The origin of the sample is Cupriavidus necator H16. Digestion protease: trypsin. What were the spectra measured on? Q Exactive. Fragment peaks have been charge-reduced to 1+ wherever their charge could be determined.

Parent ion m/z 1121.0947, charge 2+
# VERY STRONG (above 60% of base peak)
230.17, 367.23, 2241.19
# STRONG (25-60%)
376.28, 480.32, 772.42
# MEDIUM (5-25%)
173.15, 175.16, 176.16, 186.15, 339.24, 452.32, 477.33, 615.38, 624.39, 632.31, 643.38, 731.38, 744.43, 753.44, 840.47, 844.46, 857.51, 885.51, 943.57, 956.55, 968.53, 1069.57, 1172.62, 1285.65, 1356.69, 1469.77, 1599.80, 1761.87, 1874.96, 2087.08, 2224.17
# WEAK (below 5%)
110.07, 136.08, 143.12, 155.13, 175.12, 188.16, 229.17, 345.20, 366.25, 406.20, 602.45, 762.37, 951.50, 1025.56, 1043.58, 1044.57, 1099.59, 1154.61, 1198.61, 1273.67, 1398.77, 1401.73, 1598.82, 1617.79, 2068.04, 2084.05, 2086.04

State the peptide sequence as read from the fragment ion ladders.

Neutral mass 2240.175 Da (precursor m/z 1121.0947, 2+).

y ladder from the C-terminus, baseline water + proton = 19.018:
y1 376.28: +357.26 = K(+229.16)
y2 477.33: +101.05 = T
y3 624.39: +147.06 = F
y4 753.44: +129.05 = E
y5 840.47: +87.03 = S
y6 968.53: +128.06 = Q
y7 1069.57: +101.04 = T
y8 1198.61: +129.04 = E
y9 1285.65: +87.04 = S
y10 1356.69: +71.04 = A
y11 1469.77: +113.08 = L/I
y12 1598.82: +129.05 = E
y13 1761.87: +163.05 = Y
y14 1874.96: +113.09 = L/I
Last y ion to whole peptide (MH+): 366.22 = H with the terminal +229.16

b-ion ladder, read starting at the N-terminus, from a single proton (1.007):
b1 367.23: +366.22 = H with the terminal +229.16
b2 480.32: +113.09 = L/I
b3 643.38: +163.06 = Y
b4 772.42: +129.04 = E
b5 885.51: +113.09 = L/I
b6 956.55: +71.04 = A
b7 1043.58: +87.03 = S
b8 1172.62: +129.04 = E
b9 1273.67: +101.05 = T
b10 1401.73: +128.06 = Q
b12 1617.79: +216.06 = possibly D + T, or E + S
The gap from the last b ion to the whole peptide (MH+, less water) is 605.38, which corresponds to a gap, left open

Assigned peptide (tmt)-HLYEIASETQSEFTK(tmt), theoretical mass 2240.173 Da. These steps cannot tell L from I.

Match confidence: 99%
Assignments: 376.28 y1, 477.33 y2, 624.39 y3, 753.44 y4, 840.47 y5, 968.53 y6, 1069.57 y7, 1198.61 y8, 1285.65 y9, 1356.69 y10, 1469.77 y11, 1598.82 y12, 1761.87 y13, 1874.96 y14, 367.23 b1, 480.32 b2, 643.38 b3, 772.42 b4, 885.51 b5, 956.55 b6, 1043.58 b7, 1172.62 b8, 1273.67 b9, 1401.73 b10, 1617.79 b12, 951.50 y6-17, 1025.56 b7-18, 1154.61 b8-18, 1599.80 b12-18, 339.24 a1, 452.32 a2, 615.38 a3, 744.43 a4, 857.51 a5, 2241.19 precursor, 406.20 int. LYE, 110.07 imm H, 136.08 imm Y, 230.17 intact tag